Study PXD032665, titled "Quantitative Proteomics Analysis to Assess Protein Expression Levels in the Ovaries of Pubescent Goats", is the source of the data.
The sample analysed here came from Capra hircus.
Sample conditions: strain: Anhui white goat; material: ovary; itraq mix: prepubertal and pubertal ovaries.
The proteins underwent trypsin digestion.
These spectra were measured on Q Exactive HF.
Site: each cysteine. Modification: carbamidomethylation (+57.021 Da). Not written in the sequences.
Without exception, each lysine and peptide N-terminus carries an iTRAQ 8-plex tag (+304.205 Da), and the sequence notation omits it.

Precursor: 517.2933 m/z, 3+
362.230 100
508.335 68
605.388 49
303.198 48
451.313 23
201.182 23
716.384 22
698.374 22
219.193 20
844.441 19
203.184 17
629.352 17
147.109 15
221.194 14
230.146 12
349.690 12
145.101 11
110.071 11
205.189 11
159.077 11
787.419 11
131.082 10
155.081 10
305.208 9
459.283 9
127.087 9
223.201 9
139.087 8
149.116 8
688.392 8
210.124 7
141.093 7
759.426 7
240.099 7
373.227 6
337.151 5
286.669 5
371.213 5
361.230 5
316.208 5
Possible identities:
- GPP(ox)GSAGTPGK, medium
Precursor neutral mass: 1548.858 Da
Peak annotations: y1 at 451.313, y2 at 508.335, y3 at 605.388, y3^2 at 303.198, b1 at 362.230, b2 at 459.283, b4 at 629.352, b5 at 716.384, b6 at 787.419, b7 at 844.441, y5-18^2 at 373.227, b5-18 at 698.374, a5 at 688.392, a6 at 759.426, int. PG-28 at 127.087, int. SA-28 at 131.082, int. PG at 155.081, int. SA at 159.077, cleaved tag at 305.208